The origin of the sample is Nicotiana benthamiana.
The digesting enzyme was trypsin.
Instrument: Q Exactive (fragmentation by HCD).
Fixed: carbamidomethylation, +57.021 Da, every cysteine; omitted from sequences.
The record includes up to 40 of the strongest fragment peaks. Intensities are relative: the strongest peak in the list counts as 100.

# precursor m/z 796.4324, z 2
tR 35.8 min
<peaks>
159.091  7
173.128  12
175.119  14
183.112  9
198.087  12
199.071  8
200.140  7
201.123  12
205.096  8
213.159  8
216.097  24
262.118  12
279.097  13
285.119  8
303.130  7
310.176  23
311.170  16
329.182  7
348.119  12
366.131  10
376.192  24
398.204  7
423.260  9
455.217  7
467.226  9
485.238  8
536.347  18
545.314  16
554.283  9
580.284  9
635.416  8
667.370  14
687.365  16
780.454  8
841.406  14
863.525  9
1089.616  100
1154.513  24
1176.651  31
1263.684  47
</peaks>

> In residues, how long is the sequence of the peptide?
14 residues.

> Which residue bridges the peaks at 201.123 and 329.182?
Difference 128.059, in line with glutamine (Q) (residue mass 128.059).

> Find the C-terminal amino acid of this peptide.
K = lysine.

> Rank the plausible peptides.
- LSQSSPEDLVLLYK - 99%

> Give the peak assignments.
{"y(2)": 310.176, "y(3)": 423.260, "y(4)": 536.347, "y(5)": 635.416, "y(7)": 863.525, "y(9)": 1089.616, "y(9)(2+)": 545.314, "y(10)": 1176.651, "y(11)": 1263.684, "b(2)": 201.123, "b(3)": 329.182, "y(12)-H2O(2+)": 687.365, "b(2)-H2O": 183.112, "b(3)-H2O": 311.170, "b(4)-H2O": 398.204, "b(5)-H2O": 485.238, "a(2)": 173.128, "int. SQ-H2O": 198.087, "int. LV": 213.159, "int. SQ": 216.097, "int. SQS-H2O": 285.119, "int. SQS": 303.130, "int. PEDL": 455.217, "int. PEDLV": 554.283, "int. PEDLVL": 667.370}

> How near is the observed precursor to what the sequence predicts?
We calculate m/z 796.4325, so the error is -0.2 ppm.

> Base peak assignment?
mz=1089.616; ion=y(9); description=the last 9 residues (PEDLVLLYK), charge 1+